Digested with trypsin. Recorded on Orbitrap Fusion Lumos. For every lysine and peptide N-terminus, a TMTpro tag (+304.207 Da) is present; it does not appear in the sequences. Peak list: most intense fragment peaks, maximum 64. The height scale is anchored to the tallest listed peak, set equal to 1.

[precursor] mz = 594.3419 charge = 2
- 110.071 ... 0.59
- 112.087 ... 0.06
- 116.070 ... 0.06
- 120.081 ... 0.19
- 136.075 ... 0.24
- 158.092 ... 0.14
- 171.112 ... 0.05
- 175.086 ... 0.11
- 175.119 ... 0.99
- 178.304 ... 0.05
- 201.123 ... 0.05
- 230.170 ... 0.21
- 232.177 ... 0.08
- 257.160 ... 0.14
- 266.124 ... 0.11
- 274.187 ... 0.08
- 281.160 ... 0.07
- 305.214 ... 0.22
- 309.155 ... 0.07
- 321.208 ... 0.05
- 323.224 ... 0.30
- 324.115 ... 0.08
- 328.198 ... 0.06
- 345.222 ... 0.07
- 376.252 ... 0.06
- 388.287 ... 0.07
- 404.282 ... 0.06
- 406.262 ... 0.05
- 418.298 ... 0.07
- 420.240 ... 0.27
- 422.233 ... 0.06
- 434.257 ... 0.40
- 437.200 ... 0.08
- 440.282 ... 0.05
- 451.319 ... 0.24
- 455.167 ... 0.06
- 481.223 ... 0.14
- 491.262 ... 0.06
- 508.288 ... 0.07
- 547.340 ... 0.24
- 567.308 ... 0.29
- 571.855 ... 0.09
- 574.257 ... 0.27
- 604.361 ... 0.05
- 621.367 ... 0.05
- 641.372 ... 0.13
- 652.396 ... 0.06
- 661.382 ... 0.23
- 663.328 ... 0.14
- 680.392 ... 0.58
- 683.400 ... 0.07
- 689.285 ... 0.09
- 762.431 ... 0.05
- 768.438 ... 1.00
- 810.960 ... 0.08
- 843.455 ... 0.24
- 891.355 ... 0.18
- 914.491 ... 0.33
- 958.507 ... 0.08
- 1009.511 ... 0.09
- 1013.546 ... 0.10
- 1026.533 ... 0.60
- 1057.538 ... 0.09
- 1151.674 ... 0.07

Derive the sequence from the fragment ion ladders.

For the precursor at m/z 594.3419 in charge state 2+, the neutral mass is 1186.669 Da.

Stepping through the y ions from the C-terminus, beginning from water plus a proton (19.018):
y1 175.119: +156.101 = R
y2 274.187: +99.068 = V
y3 345.222: +71.035 = A
y4 508.288: +163.066 = Y
y5 621.367: +113.079 = L/I
y6 768.438: +147.071 = F
How far from the last y ion to MH+? 419.24 = D with the terminal +304.21

The b series is read from the N-terminus and starts from a proton (1.007):
b1 420.240: +419.233 = D with the terminal +304.21
b2 567.308: +147.068 = F
b3 680.392: +113.084 = L/I
b4 843.455: +163.063 = Y
b5 914.491: +71.036 = A
Step from the final b ion to the whole peptide (MH+ - H2O): 255.17 = possibly R + V

The peptide assignment is DFIYAVR, for which the calculated mass is 1186.667 Da. The ladders do not distinguish L from I.

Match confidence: confident, 99%
Ion assignments: y(1) (175.119); y(2) (274.187); y(3) (345.222); y(4) (508.288); y(5) (621.367); y(6) (768.438); b(1) (420.240); b(2) (567.308); b(3) (680.392); b(4) (843.455); b(5) (914.491); y(1)-NH3 (158.092); y(2)-NH3 (257.160); y(3)-NH3 (328.198); y(4)-NH3 (491.262); a(3) (652.396); int AV (171.112); immonium R-NH3 (112.087); immonium F (120.081); immonium Y (136.075); cleaved tag (305.214)